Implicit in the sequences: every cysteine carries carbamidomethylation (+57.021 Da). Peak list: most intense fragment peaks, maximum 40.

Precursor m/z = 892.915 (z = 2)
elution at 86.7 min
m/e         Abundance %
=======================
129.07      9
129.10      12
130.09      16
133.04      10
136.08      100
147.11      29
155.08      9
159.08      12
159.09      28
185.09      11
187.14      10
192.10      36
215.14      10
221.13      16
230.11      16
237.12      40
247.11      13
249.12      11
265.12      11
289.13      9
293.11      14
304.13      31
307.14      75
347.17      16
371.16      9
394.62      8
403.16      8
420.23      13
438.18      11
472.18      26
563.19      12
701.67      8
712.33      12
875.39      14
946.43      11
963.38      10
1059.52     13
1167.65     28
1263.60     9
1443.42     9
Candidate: YTGAEGFLAYYEICK (almost certain)
Modified residues: only the fixed ones
Formula: C83H117N17O25S
Bond coverage: 9 of 14
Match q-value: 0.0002
Measured neutral mass: 1783.815 Da
Order not fixed by the main ion series: Y1-T2, G3-E5, G6-F7, Y11-E12
Peak identities: 136.08 (imm. Y) | 307.14 (y2) | 237.12 (a2) | 304.13 (b3-H2O) | 147.11 (y1) | 130.09 (y1-NH3) | 230.11 (int TGA) | 875.39 (y6) | 293.11 (int YE) | 420.23 (y3) | 247.11 (b2-H2O) | 1059.52 (y8) | 159.08 (int TG) | 129.10 (y1-H2O) | 712.33 (y5) | 946.43 (y7) | 265.12 (b2) | 133.04 (imm. C(cam)) | 129.07 (int GA) | 1263.60 (y10) | 289.13 (y2-H2O) | 403.16 (int EIC)

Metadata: Digestion protease: trypsin. Analysis was carried out on Q Exactive.